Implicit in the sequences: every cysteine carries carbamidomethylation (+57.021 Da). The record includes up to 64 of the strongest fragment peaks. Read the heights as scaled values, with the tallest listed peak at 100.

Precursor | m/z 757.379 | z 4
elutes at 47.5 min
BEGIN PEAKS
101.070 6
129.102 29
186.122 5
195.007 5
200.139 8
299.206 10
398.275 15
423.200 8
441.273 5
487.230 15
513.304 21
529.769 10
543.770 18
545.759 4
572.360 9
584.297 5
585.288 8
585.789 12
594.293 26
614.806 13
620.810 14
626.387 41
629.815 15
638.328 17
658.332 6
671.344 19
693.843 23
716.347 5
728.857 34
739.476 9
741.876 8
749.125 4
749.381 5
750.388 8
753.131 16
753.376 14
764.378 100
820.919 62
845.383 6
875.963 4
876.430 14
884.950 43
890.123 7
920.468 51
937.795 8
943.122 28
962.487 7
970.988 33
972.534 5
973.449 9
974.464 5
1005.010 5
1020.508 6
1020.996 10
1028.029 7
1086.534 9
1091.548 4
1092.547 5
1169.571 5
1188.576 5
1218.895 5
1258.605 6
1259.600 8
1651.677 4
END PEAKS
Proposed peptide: AKCDRVDQLTAQLADLAARGEGESPQAR
Estimated probability: 90%
PTMs: only the fixed ones; Formula: C123H208N42O45S; Theoretical neutral mass: 3025.4999 Da; Taxon: Homo sapiens; Observed mass: 3025.487 Da; Residues the ladder does not order: A1-K2, C3-D7, R19-R28
Annotation: 101.07 immonium Q, 200.14 b2, 423.20 b7^2, 487.23 b8^2, 543.77 b9^2, 585.29 b10-H2O^2, 585.79 b10-NH3^2, 594.29 b10^2, 614.81 y12^2, 620.81 b11-H2O^2, 629.82 b11^2, 671.34 y13^2, 693.84 b12^2, 728.86 y14^2, 741.88 b13-NH3^2, 750.39 b13^2, 753.13 precursor-NH3^4, 753.38 precursor-NH3^4 iso1, 764.38 y15^2, 820.92 y16^2, 845.38 b7, 876.43 y17-NH3^2, 884.95 y17^2, 920.47 y18^2, 943.12 y26^3, 962.49 b18-NH3^2, 970.99 b18^2, 973.45 b8, 1086.53 b9, 1091.55 y21^2, 1169.57 b10-H2O, 1258.61 b11, 1259.60 b11 iso1

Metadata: The material is from Homo sapiens. The spectra were recorded with HCD fragmentation.